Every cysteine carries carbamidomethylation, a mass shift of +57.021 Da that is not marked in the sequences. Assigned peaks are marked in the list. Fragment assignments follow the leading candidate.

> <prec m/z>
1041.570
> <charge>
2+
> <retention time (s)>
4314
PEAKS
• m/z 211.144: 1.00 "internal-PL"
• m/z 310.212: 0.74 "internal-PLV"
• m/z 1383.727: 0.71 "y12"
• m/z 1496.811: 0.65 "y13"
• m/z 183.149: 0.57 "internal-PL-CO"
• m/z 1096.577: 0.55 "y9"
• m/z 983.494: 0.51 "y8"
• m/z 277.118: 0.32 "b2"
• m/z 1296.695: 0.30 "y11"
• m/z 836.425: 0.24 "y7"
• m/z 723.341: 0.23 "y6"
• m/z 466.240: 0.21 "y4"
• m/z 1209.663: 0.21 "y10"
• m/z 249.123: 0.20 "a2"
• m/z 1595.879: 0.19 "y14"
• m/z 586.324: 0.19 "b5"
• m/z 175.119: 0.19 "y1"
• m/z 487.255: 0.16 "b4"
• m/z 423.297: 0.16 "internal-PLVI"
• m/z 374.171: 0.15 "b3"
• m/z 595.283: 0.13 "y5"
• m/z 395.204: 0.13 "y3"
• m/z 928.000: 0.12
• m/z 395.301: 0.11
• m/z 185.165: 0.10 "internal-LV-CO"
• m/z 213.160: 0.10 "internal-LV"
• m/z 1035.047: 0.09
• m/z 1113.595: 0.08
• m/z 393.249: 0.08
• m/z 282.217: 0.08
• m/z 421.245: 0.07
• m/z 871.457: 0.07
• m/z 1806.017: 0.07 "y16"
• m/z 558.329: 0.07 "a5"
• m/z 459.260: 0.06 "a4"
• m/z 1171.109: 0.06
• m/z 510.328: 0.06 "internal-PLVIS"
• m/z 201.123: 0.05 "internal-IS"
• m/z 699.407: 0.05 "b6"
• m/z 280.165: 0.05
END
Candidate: FEPLVISSLLFLQEAGYR (prob. 99%)
Elemental formula: C99H152N22O27
Calculated mass: 2081.1197 Da
Intensity explained: 91%
Backbone bonds with an ion: 15 of 17
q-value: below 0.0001
Species: Aliivibrio salmonicida
Order not fixed by the main ion series: F1-E2, G16-Y17

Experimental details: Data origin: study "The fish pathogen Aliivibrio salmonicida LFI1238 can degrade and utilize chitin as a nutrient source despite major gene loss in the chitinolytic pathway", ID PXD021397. The sample was prepared from Aliivibrio salmonicida LFI1238. Sample conditions: strain: LFI1238; medium: minimal medium with 1% beta-chitin as sole carbon source; time: mid-exponential phase. For digestion, trypsin was used. Tandem mass spectra were obtained on Q Exactive by means of HCD fragmentation.